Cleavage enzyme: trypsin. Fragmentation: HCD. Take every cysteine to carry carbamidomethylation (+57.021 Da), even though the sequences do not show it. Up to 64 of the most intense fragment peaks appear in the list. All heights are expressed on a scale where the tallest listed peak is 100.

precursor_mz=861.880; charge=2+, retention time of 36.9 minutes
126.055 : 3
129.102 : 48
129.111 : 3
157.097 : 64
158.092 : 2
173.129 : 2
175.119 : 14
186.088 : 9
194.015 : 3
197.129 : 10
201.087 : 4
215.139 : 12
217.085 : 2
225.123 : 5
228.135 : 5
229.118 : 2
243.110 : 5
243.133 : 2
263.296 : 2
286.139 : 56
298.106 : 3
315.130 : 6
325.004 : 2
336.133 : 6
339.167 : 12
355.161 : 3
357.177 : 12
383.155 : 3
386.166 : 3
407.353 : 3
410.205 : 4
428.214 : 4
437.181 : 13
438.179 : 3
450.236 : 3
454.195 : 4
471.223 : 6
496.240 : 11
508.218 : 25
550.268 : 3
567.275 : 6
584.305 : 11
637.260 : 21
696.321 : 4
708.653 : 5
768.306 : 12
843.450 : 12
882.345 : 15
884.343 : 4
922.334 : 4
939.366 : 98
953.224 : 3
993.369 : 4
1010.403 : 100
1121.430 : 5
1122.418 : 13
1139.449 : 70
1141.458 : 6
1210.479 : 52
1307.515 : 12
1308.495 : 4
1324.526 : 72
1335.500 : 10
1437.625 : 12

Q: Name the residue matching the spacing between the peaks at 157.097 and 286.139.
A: Gap of 129.042 observed, consistent with residue mass 129.043 for glutamate (E).

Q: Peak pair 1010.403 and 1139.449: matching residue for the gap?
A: Observed difference: 129.046. Matching residue: glutamate (E). Residue mass: 129.043.

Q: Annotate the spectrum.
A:
175.119 → y1 +R
882.345 → y7
939.366 → y8 +G
1010.403 → y9 +A
1139.449 → y10 +E
1210.479 → y11 +A
1324.526 → y12 +N
157.097 → b2 +GV
286.139 → b3 +E
584.305 → b6 +INA
158.092 → y1-NH3
922.334 → y8-NH3
993.369 → y9-NH3
1121.430 → y10-H2O
1122.418 → y10-NH3
496.240 → b5-NH3
567.275 → b6-NH3
696.321 → b7-NH3
129.102 → a2
186.088 → int. NA
201.087 → int. AE
215.139 → int. EI-CO
225.123 → int. EI-H2O
228.135 → int. IN
229.118 → int. VE
243.133 → int. EI
315.130 → int. NAE
339.167 → int. EIN-H2O
357.177 → int. EIN
386.166 → int. NAEA
428.214 → int. EINA

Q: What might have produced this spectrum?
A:
#1 GVEINAEAGN(deam)MEATCR	0.90

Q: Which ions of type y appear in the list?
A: y1, y7, y8, y9, y10, y11 and y12.